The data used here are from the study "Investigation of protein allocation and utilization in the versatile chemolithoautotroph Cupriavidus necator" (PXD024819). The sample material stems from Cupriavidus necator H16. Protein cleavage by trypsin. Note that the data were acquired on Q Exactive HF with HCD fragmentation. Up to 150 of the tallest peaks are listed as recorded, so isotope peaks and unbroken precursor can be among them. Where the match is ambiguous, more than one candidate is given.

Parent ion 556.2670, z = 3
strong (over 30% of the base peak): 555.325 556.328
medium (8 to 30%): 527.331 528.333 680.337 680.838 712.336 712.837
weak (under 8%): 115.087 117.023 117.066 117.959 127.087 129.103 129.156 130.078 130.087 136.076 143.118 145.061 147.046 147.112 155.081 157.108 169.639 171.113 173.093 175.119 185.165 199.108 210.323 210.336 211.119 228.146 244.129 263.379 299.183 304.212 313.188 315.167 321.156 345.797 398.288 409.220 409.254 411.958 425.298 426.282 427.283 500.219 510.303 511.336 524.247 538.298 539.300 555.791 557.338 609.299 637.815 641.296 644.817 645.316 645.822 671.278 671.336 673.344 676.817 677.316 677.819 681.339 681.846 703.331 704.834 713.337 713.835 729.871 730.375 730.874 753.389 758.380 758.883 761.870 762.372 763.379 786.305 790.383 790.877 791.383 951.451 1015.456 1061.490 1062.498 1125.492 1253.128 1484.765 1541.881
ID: SGVAARPIEDM(+15.99)DAYR
P(correct): 99%
Molecular formula: C69H111N21O25S
Monoisotopic mass: 1665.7781 Da
Precursor error: +0.7 ppm
Explained intensity: 41%
Cleavages seen: 11 of 14
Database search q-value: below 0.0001
From protein: Malic enzyme (NAD-binding) (maeA, Q0K6Z3)
Residues: 418-432
Protein's organism: Cupriavidus necator
Order not shown by the fragments: P7-E9, A13-Y14
Peak identities:
- a2, 117.066
- immonium Y, 136.076
- int(VA-CO), 143.118
- b2, 145.061
- y1-H2O, 157.108
- int(VA), 171.113
- y1, 175.119
- int(AR), 228.146
- b3, 244.129
- int(AAR), 299.183
- b4, 315.167
- y2-NH3, 321.156
- y3, 409.220
- y4, 524.247
- y10-CH4SO++, 609.299
- y10++, 641.296
- y11-CH4SO++, 644.817
- y11-CH4SO++ isotope, 645.316
- y11-CH4SO++ 2nd isotope, 645.822
- y5, 671.278
- y11++, 676.817
- y11++ isotope, 677.316
- y11++ 2nd isotope, 677.819
- y12-CH4SO++, 680.337
- y12-CH4SO++ isotope, 680.838
- y12-CH4SO++ 2nd isotope, 681.339
- y12-CH4SO++ 3rd isotope, 681.846
- y12-H2O++, 703.331
- y12++, 712.336
- y12++ isotope, 712.837
- y12++ 2nd isotope, 713.337
- y12++ 3rd isotope, 713.835
- y13-CH4SO++, 729.871
- y13-CH4SO++ isotope, 730.375
- y13-CH4SO++ 2nd isotope, 730.874
- y14-CH4SO++, 758.380
- y13++, 761.870
- y13++ isotope, 762.372
- y6, 786.305
- y14++, 790.383
- y14++ isotope, 790.877
- y14++ 2nd isotope, 791.383
- y9-CH4SO, 1061.490
- y9-CH4SO isotope, 1062.498
- y9, 1125.492